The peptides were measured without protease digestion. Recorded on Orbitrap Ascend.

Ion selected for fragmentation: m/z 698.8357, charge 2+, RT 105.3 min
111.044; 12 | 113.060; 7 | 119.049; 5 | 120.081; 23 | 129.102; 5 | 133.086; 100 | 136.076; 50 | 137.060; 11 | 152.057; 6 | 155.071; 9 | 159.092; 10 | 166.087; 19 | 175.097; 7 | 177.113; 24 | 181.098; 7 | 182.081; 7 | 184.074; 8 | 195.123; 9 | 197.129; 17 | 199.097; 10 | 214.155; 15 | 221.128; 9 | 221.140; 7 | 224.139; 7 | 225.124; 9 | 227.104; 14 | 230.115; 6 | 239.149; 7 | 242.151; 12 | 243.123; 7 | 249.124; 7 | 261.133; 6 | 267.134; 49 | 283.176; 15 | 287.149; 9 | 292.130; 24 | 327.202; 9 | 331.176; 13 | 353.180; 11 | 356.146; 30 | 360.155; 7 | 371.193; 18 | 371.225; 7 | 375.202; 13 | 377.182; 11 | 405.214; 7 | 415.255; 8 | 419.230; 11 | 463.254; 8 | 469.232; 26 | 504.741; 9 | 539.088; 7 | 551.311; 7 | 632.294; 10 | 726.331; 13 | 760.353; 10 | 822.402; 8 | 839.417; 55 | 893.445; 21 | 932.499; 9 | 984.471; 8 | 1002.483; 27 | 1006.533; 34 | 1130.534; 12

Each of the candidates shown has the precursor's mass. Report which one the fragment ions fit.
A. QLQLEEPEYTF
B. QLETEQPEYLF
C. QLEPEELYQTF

Option C: QLEPEELYQTF. Matched b and y ions: 4 for A, 3 for B and 8 for C.

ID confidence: 99%
Annotated peaks:
mz,ion
166.087,y_1
267.134,y_2
242.151,b_2
371.193,b_3
726.331,b_6
839.417,b_7
1002.483,b_8
1130.534,b_9
249.124,y_2-18
377.182,y_3-18
224.139,b_2-18
225.124,b_2-17
353.180,b_3-18
984.471,b_8-18
214.155,a_2
356.146,int. EPE
405.214,int. LYQ
469.232,int. LEPE
632.294,int. PEELY
760.353,int. PEELYQ
120.081,immonium F
136.076,immonium Y